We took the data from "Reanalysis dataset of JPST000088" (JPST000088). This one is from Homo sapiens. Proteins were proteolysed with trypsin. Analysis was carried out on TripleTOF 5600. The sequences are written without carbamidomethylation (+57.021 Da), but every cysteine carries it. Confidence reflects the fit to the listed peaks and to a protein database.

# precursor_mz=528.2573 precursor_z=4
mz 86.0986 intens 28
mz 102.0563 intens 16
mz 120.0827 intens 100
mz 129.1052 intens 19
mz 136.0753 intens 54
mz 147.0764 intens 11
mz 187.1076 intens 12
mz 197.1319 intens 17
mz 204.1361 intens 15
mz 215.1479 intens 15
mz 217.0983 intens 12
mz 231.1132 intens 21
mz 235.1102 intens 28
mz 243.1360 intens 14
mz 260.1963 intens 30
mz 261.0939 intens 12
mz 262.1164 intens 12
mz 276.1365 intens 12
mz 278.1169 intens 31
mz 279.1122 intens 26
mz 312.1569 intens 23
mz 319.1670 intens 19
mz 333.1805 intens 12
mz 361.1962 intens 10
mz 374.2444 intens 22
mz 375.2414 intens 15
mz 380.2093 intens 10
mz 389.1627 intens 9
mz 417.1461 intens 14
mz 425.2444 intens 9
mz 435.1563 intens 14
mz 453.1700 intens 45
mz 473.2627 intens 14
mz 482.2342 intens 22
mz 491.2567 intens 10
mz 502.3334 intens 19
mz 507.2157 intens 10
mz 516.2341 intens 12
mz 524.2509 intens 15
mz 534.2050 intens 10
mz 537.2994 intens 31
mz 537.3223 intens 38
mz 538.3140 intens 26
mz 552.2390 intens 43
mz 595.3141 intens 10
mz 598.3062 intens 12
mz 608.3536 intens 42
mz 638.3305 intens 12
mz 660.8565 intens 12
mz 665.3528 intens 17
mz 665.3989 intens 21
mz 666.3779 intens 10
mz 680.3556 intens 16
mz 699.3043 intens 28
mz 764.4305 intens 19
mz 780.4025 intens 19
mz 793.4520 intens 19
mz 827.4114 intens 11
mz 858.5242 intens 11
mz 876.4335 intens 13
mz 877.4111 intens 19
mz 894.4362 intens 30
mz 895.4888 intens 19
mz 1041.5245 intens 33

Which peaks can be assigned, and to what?
Imm-F 120.0827
Imm-Y 136.0753
b4 453.1700
b5 552.2390
y5 608.3536
y9 1041.5245
y4 537.2994
y2 260.1963
y8 894.4362
Imm-L/I 86.0986
b6 699.3043
y3 374.2444
y8-NH3 877.4111
y7 780.4025
y6 665.3528
Imm-E 102.0563
b4-H2O 435.1563
y8-H2O 876.4335
y6^2 333.1805
a2 147.0764

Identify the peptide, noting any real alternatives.
SSYDVFQLEFNDGAYNIK
Confidence in the match: 0.99

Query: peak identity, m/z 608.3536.
The peak at m/z 608.3536 is y5: the last 5 residues (AYNIK), charge 1+.